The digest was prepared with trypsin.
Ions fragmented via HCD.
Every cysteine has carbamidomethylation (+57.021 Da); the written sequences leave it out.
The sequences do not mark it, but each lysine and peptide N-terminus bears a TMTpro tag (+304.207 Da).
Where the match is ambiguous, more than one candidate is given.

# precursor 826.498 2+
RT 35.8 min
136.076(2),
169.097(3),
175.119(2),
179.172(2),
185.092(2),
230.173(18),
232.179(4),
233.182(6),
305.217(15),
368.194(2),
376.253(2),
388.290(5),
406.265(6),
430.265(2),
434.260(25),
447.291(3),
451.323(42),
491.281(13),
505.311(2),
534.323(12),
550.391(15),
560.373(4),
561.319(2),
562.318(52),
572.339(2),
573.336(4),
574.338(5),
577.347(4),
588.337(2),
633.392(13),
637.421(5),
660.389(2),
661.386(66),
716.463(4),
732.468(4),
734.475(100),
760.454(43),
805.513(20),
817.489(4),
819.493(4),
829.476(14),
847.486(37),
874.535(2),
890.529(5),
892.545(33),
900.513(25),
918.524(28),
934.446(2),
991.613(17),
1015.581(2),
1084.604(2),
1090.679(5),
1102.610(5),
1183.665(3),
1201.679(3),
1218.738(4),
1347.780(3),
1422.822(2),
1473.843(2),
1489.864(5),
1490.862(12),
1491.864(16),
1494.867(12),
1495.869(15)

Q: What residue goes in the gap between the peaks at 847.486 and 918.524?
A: Between the peaks lies a gap of 71.038, matching alanine (A), for which the residue mass is 71.037.

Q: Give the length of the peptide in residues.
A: A total of 11 residues.

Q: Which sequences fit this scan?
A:
#1 EGAVVSAPSVK: very high

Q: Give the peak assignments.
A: y4 (734.475) | b4 (661.386) | b3 (562.318) | b5 (760.454) | y1 (451.323) | b6 (847.486) | y6 (892.545) | b7 (918.524) | b7-H2O (900.513) | b1 (434.260) | y5 (805.513) | y7 (991.613) | y2 (550.391) | cleaved tag (305.217) | b6-H2O (829.476) | a4 (633.392) | b2 (491.281) | a3 (534.323) | a1 (406.265) | b9 (1102.610) | a7 (890.529) | y3 (637.421) | y8 (1090.679) | y10 (1218.738) | y4-H2O (716.463) | a6 (819.493) | precursor-H2O++ (817.489) | b10 (1201.679) | int. AP (169.097) | b10-H2O (1183.665) | b9-H2O (1084.604) | int. PS (185.092) | b8 (1015.581) | y6-H2O (874.535)

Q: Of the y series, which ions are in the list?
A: y1, y2, y3, y4, y5, y6, y7, y8 and y10.